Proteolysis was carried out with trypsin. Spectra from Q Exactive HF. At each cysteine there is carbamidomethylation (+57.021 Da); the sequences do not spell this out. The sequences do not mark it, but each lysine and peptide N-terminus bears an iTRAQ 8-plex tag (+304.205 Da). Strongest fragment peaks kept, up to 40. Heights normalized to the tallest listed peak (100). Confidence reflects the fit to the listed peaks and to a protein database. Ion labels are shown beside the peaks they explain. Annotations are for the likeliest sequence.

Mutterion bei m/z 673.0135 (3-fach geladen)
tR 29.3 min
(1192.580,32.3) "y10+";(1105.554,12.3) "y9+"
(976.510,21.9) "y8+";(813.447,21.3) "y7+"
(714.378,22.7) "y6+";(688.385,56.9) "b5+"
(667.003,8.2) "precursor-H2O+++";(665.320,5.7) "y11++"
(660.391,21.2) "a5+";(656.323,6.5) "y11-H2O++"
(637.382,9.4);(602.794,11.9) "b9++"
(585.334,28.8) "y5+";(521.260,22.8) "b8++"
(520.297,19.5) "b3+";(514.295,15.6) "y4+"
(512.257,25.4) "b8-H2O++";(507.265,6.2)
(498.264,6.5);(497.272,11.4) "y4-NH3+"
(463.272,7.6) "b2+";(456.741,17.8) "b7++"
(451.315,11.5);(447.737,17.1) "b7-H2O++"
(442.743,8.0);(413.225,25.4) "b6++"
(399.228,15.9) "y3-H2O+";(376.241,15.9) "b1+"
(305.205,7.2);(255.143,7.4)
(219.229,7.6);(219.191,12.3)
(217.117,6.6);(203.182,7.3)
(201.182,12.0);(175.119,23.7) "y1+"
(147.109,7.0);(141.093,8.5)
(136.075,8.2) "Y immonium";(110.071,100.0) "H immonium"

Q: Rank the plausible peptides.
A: ASGPAHSEYVEAPLER - 99%

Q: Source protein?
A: Alpha glucosidase (C7M84_014136, A0A423SUA5), residues 762 to 777.